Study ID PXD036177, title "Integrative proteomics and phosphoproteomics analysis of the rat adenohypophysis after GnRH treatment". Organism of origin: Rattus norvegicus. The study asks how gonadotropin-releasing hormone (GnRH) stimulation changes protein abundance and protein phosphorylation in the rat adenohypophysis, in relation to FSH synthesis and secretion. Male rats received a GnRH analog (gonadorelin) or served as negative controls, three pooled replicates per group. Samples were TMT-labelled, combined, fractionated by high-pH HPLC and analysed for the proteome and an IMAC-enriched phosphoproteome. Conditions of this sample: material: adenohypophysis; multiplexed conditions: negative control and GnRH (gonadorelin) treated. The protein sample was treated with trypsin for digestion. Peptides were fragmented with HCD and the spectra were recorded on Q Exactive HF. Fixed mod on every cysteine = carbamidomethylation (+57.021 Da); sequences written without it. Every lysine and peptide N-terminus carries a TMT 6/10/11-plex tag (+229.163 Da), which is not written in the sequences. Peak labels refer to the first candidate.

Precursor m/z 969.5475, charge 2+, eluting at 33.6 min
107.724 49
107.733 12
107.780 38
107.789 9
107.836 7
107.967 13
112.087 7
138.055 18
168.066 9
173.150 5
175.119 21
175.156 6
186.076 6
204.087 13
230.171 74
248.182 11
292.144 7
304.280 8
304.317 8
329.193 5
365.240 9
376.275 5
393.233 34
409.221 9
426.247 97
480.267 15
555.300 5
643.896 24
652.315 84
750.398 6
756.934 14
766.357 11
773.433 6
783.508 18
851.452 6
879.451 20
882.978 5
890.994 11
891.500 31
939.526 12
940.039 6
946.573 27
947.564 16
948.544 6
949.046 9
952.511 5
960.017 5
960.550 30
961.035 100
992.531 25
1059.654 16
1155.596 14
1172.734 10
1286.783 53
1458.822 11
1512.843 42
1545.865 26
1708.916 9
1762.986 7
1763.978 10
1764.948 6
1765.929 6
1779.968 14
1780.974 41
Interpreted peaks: 961.04 precursor-NH3++; 426.25 y4; 652.32 b4; 230.17 whole tag; 1286.78 y9; 1512.84 b9; 393.23 b1; 960.55 precursor-H2O++; 946.57 y6; 1545.87 y12; 992.53 b7; 643.90 y9++; 175.12 y1; 879.45 b6; 783.51 y5; 1059.65 y7; 480.27 b2; 756.93 b9++; 1155.60 b8; 1458.82 y11; 766.36 b5; 1763.98 b12; 1172.73 y8; 365.24 a1; 409.22 y4-NH3; 112.09 immonium R-NH3; 773.43 y12++; 851.45 a6; 329.19 y3
First choice: YSGDNLIYKPPGR
Confidence: 99%
PTMs: only the fixed ones | Elemental formula: C83[13C]8H142N20[15N]2O24 | Precursor error: +1.4 ppm | Intensity explained: 66% | Bond coverage: 10 of 12 | Source protein: Endoplasmic reticulum resident protein 44 (Erp44, A6KJF6) | Position in protein: 204-216